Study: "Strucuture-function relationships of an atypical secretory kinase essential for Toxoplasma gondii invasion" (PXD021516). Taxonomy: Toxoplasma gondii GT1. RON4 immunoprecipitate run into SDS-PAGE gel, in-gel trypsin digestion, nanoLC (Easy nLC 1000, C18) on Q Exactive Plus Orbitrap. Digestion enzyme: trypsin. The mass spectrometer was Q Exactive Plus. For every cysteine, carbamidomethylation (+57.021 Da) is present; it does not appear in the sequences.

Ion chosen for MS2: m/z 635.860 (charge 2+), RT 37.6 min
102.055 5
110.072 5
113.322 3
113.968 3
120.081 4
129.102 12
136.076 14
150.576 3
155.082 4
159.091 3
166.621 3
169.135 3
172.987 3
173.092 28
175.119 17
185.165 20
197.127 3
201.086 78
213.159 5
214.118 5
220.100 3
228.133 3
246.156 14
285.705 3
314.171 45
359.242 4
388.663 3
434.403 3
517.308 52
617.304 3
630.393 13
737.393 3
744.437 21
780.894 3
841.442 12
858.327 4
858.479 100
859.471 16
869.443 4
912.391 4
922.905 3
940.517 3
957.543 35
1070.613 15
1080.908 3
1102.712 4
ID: AELVNNLGTIAR - firm
Molecular formula: C54H95N17O18
Theoretical neutral mass: 1269.7041 Da
Matched intensity: 77%
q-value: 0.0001
From protein: Heat shock protein HSP90 (TGGT1_288380, A0A125YVB6)
Protein positions: 88-99
Species: Toxoplasma gondii
Measured neutral mass: 1269.705 Da
Marked peaks:
175.119: y1
246.156: y2
359.242: y3
517.308: y5
630.393: y6
744.437: y7
858.479: y8
957.543: y9
201.086: b2
314.171: b3
841.442: y8-NH3
940.517: y9-NH3
173.092: a2
185.165: internal LV-CO
213.159: internal LV
214.118: internal VN
228.133: internal NL
102.055: Imm-E